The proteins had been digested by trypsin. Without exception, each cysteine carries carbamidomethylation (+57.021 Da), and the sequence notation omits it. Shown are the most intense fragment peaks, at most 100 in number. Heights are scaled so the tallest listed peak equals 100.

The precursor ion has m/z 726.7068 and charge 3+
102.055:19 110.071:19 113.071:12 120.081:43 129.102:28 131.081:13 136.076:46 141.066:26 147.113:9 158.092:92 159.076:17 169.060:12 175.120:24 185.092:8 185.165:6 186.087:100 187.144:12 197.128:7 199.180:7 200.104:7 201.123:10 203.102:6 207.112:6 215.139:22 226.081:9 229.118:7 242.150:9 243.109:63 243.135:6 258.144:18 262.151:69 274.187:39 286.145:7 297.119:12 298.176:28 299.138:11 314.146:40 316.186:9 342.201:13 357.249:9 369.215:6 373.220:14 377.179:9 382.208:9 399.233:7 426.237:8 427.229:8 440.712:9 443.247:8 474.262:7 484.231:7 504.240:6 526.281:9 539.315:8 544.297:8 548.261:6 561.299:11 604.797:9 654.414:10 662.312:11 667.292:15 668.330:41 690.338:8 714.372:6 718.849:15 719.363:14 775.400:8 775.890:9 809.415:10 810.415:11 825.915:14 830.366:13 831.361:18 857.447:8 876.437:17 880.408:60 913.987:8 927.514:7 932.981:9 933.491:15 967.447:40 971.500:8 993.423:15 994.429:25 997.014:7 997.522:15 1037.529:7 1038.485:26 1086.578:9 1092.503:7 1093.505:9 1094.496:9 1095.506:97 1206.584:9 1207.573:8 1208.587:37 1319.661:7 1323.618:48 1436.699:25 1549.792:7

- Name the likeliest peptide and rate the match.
  NAGALTTLLDLGASPDYKDSR (prob. 99%)

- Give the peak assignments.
  175.120: y1
262.151: y2
377.179: y3
668.330: y5
880.408: y7
440.712: y7^2
967.447: y8
484.231: y8^2
1038.485: y9
1095.506: y10
548.261: y10^2
1208.587: y11
604.797: y11^2
1323.618: y12
662.312: y12^2
1436.699: y13
718.849: y13^2
1549.792: y14
775.400: y14^2
825.915: y15^2
876.437: y16^2
932.981: y17^2
997.014: y19^2
186.087: b2
243.109: b3
314.146: b4
427.229: b5
169.060: b2-17
226.081: b3-17
297.119: b4-17
158.092: a2
399.233: a5
131.081: internal AS-28
141.066: internal AS-18
159.076: internal AS
185.092: internal SP
187.144: internal LT-28
197.128: internal LT-18
200.104: internal AGA
201.123: internal LD-28
203.102: internal TT
215.139: internal LT
229.118: internal LD
242.150: internal GAL
298.176: internal LTT-18
316.186: internal LTT
342.201: internal LLD
443.247: internal TLLD
136.076: imm(Y)
933.491: y17^2 13C
997.522: y19^2 13C